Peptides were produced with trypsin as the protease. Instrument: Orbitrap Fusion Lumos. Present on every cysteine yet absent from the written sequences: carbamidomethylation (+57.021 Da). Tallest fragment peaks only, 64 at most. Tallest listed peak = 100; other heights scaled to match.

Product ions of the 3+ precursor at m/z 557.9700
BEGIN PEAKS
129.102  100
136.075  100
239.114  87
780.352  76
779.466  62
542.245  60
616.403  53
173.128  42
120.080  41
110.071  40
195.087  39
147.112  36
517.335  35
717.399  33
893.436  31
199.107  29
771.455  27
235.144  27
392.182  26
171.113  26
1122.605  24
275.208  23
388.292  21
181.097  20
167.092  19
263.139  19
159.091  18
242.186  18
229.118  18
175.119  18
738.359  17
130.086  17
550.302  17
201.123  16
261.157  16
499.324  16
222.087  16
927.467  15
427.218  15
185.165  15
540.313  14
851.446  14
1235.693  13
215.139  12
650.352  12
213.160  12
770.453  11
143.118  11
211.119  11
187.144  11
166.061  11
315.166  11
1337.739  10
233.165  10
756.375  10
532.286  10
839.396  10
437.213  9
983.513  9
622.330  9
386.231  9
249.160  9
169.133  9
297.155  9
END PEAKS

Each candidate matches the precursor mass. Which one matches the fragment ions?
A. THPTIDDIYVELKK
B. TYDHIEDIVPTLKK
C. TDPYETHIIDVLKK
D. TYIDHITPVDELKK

A, sequence THPTIDDIYVELKK. Count of matched b and y ions: 14 for A, 3 for B, 3 for C and 4 for D.

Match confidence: 99%
Fragment assignments: 147.112: y_1; 275.208: y_2; 388.292: y_3; 517.335: y_4; 616.403: y_5; 779.466: y_6; 1122.605: y_9; 1235.693: y_10; 717.399: y_12^2; 239.114: b_2; 437.213: b_4; 550.302: b_5; 780.352: b_7; 893.436: b_8; 129.102: y_1-H2O; 130.086: y_1-NH3; 499.324: y_4-H2O; 532.286: b_5-H2O; 211.119: a_2; 171.113: int. PT-CO; 181.097: int. PT-H2O; 187.144: int. TI-CO; 199.107: int. PT; 201.123: int. ID-CO; 215.139: int. TI; 229.118: int. ID; 235.144: int. YV-CO; 242.186: int. LK; 263.139: int. YV; 392.182: int. DIY; 427.218: int. PTID; 542.245: int. PTIDD; 110.071: immonium H; 136.075: immonium Y